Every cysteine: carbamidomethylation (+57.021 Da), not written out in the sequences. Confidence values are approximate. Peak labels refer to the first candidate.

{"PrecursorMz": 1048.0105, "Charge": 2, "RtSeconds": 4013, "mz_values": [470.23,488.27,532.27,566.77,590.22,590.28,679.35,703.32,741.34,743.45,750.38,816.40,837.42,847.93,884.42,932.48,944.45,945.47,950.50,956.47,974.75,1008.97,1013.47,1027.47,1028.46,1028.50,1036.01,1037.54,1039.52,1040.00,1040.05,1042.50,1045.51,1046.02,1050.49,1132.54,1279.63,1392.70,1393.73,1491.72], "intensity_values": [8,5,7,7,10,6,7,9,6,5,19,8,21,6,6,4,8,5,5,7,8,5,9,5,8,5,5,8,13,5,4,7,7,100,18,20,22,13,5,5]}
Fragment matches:
y(4) 532.27
y(5) 679.35
y(6) 750.38
y(7) 837.42
y(8) 950.50
y(9) 1037.54
y(11) 1279.63
y(12) 1392.70
b(6) 590.22
b(7) 703.32
b(8) 816.40
b(9) 944.45
y(8)-H2O 932.48
Assignment: GGMSQEIIQNSLSAFEDIR
P(correct): 99%
PTMs: none | Error: +0.6 ppm | Matched intensity: 33% | Bond coverage: 10 of 18 | Measured neutral mass: 2094.006 Da | Order taken from the database: G1-E6, E16-R19

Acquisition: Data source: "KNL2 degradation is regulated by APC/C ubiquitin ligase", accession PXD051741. Derived from Arabidopsis thaliana. GS-tagged KNL2 was affinity-purified on IgG magnetic beads from PSB-D cell extracts, separated by SDS-PAGE, and the gel lanes were sliced and digested in-gel with trypsin. Peptides were run on a C18 nanoLC coupled to a maXis plus UHR-QTOF with DDA and CID. Conditions of this sample: extract: IgG bead affinity purification, in-gel tryptic digest. The protease here was trypsin. MS used: maXis.